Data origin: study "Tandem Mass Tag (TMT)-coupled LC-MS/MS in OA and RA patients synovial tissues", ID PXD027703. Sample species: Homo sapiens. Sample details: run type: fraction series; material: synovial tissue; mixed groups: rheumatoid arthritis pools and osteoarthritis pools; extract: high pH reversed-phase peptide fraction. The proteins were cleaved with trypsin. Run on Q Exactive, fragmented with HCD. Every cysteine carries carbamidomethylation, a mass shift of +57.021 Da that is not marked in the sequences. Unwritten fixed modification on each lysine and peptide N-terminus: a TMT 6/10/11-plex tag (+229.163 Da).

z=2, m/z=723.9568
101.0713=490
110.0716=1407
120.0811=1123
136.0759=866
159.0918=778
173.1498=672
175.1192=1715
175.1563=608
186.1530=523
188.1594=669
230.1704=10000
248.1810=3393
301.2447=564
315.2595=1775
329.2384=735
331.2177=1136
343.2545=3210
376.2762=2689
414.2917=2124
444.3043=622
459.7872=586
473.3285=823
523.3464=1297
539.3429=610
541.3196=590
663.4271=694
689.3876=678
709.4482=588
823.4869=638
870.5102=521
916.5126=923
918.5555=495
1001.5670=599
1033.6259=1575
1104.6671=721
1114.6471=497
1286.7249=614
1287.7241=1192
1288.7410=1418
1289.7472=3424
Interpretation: LAPLNSVFK, probability 0.99
Mods: only the fixed ones | Elemental formula: C63[13C]8H117N13[15N]2O16 | Precursor mass error: -1.5 ppm | Cleavages seen: 6 of 8 | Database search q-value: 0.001 | Protein match: Transforming growth factor-beta-induced protein ig-h3 (TGFBI, Q15582) | Termini: one end was not made by the enzyme
Ion assignments:
- 120.0811: imm(F)
- 230.1704: whole tag
- 315.2595: a(1)
- 343.2545: b(1)
- 376.2762: y(1)
- 414.2917: b(2)
- 459.7872: y(6)-18^2
- 523.3464: y(2)
- 709.4482: y(4)
- 823.4869: y(5)
- 918.5555: y(6)-18
- 1033.6259: y(7)
- 1104.6671: y(8)